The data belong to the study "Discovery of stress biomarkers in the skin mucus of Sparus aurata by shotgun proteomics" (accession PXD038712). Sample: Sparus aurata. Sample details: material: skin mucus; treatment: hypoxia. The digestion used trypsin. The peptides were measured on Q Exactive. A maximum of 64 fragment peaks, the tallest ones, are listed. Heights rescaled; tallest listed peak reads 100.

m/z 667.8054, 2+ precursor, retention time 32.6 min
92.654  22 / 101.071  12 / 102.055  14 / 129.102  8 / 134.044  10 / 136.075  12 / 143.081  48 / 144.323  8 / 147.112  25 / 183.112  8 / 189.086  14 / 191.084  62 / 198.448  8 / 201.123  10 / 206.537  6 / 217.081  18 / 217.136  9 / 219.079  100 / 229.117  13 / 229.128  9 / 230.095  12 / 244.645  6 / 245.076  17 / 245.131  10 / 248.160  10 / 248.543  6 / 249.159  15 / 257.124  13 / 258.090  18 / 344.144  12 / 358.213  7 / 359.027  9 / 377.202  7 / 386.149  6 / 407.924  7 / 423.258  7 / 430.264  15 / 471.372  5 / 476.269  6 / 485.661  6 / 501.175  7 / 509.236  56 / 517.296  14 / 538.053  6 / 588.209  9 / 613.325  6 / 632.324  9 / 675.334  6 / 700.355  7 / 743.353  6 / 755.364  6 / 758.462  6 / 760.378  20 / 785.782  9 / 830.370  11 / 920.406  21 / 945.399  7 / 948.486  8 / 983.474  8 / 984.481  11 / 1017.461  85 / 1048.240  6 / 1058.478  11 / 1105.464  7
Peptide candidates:
* SMVPC[Carbamidomethyl]QDSPSVK [high, 99%]
Calculated monoisotopic mass: 1333.6006 Da
Precursor error: -3.3 ppm
Matched intensity: 51%
Neutral mass: 1333.596 Da
Residues the ladder does not order: S1-M2, P9-V11
Ions assigned: [(101.071, "Q immonium"), (129.102, "y1-18"), (147.112, "y1"), (191.084, "a2"), (219.079, "b2"), (230.095, "int(PC[Carbamidomethyl]-28)"), (258.090, "int(PC[Carbamidomethyl])"), (386.149, "int(PC[Carbamidomethyl]Q)"), (430.264, "y4"), (501.175, "int(PC[Carbamidomethyl]QD)"), (509.236, "y9^2"), (517.296, "y5"), (588.209, "int(PC[Carbamidomethyl]QDS)"), (632.324, "y6"), (743.353, "y7-17"), (760.378, "y7"), (920.406, "y8"), (1017.461, "y9")]